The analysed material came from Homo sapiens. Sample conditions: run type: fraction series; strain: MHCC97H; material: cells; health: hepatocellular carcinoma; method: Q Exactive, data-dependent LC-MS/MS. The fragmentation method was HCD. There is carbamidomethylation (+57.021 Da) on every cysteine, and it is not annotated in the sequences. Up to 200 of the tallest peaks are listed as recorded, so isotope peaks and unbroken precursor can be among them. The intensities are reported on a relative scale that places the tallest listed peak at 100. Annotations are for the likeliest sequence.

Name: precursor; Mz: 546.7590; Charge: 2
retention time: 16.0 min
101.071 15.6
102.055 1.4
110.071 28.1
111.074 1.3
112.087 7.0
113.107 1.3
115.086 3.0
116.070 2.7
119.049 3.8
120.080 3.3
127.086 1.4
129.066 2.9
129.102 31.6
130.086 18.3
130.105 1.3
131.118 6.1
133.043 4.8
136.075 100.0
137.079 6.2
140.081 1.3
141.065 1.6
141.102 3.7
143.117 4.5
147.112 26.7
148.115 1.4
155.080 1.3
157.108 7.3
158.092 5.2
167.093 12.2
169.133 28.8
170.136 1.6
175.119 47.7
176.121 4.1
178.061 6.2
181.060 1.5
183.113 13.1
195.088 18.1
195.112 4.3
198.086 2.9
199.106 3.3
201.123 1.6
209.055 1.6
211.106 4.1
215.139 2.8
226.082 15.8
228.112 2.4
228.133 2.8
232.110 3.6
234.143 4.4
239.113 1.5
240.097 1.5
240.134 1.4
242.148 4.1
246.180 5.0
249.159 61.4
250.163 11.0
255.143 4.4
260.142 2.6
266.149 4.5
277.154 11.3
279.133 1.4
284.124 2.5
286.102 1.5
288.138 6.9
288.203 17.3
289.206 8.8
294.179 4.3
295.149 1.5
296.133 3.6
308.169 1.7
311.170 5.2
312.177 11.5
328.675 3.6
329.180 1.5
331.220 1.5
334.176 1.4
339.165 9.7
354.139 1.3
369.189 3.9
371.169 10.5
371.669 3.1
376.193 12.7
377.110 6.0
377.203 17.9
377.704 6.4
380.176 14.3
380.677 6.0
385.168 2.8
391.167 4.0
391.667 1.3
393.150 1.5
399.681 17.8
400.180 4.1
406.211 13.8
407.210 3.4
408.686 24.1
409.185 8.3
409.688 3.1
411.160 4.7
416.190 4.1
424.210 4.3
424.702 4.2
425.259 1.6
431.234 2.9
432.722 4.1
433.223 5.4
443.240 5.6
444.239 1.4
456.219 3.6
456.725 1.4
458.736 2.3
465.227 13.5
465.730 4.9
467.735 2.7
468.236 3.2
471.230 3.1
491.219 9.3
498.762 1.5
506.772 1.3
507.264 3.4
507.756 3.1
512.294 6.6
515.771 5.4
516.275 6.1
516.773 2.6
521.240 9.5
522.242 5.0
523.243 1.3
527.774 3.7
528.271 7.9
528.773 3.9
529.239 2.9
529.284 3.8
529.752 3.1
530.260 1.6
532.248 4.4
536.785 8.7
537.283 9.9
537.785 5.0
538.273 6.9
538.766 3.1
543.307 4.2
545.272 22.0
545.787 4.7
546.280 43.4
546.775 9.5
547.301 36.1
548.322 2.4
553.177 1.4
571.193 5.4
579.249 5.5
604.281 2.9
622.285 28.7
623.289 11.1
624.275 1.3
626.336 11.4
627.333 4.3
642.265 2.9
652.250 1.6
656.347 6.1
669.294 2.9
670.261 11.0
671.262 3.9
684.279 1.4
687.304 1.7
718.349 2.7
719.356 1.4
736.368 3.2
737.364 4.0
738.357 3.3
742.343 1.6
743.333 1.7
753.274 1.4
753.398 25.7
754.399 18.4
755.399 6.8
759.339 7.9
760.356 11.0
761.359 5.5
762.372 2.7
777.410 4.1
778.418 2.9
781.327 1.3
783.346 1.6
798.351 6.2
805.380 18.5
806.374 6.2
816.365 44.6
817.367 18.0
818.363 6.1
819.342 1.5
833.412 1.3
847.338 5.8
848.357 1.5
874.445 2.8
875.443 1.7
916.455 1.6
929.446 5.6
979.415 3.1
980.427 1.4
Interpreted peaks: y(1) +K at 147.112, y(2) +V at 246.180, y(3) +C at 406.211, y(4) +D at 521.240, y(5) +T at 622.285, y(6) +H at 759.339, y(6)++ at 380.176, y(7) +G at 816.365, y(7)++ at 408.686, y(8) +L at 929.446, y(8)++ at 465.227, b(2) +YL at 277.154, b(3) +G at 334.176, b(4) +H at 471.230, b(6) +TD at 687.304, b(7) +C at 847.338, y(1)-H2O at 129.102, y(1)-NH3 at 130.086, y(6)-H2O++ at 371.169, y(7)-H2O at 798.351, y(7)-H2O++ at 399.681, y(8)-H2O++ at 456.219, b(6)-H2O at 669.294, a(2) at 249.159, a(4) at 443.240, a(7) at 819.342, int(GH-CO) at 167.093, int(GH) at 195.088, int(HT) at 239.113, int(GHT) at 296.133, int(LGH) at 308.169, int(HTD) at 354.139, int(TDC) at 377.110, int(GHTD) at 411.160, Imm-H at 110.071, Imm-C(cam) at 133.043, Imm-Y at 136.075, Imm-H isotope at 111.074, y(1)-H2O isotope at 130.105, Imm-Y isotope at 137.079, y(1) isotope at 148.115, a(2) isotope at 250.163, y(6)-H2O++ isotope at 371.669, y(6)++ isotope at 380.677, y(7)-H2O++ isotope at 400.180, y(7)++ isotope at 409.185, y(7)++ 2nd isotope at 409.688, a(4) isotope at 444.239, y(8)-H2O++ isotope at 456.725, y(8)++ isotope at 465.730, y(4) isotope at 522.242, y(4) 2nd isotope at 523.243, y(5) isotope at 623.289, y(7) isotope at 817.367, y(7) 2nd isotope at 818.363
Best hit: YLGHTDCVK
P(correct): 99%
PTMs: only the fixed ones
Error: -3.2 ppm
Backbone bonds with an ion: 8 of 8
From protein: Echinoderm microtubule-associated protein-like 4 (EML4, Q9HC35)
Protein positions: 305-313
Measured neutral mass: 1091.503 Da